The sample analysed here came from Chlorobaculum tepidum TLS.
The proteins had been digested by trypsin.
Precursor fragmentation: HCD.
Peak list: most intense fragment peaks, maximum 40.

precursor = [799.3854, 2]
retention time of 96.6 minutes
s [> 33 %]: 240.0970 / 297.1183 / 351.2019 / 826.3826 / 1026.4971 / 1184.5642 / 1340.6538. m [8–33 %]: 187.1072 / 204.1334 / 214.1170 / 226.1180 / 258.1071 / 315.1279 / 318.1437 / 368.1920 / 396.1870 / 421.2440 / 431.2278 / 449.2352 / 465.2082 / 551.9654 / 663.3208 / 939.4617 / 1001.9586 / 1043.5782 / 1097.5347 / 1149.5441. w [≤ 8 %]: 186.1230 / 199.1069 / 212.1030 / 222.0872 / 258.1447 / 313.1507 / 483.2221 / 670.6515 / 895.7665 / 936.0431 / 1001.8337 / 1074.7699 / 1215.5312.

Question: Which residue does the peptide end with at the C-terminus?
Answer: Arginine, symbol R.

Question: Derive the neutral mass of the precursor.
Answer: From (m/z − 1.00728) × 2 we get 1596.756 Da.

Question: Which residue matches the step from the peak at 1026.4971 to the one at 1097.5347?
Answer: Gap of 71.0376 observed, consistent with residue mass 71.0371 for alanine (A).

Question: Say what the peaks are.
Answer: 663.3208 y6; 826.3826 y7; 939.4617 y8; 1026.4971 y9; 1097.5347 y10; 1184.5642 y11; 1340.6538 y13; 258.1071 b2; 315.1279 b3; 240.0970 b2-H2O; 297.1183 b3-H2O; 396.1870 b4-H2O; 186.1230 int VN-CO; 187.1072 int VS; 214.1170 int VN; 258.1447 int VSA; 318.1437 int SMV

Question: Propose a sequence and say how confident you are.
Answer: EQGVSASIYGSMVNR [0.99]

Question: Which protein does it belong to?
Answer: Ferrous iron transport protein B (feoB-1, Q8KBP3), residues 674 to 688.

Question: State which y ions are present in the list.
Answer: y6, y7, y8, y9, y10, y11 and y13.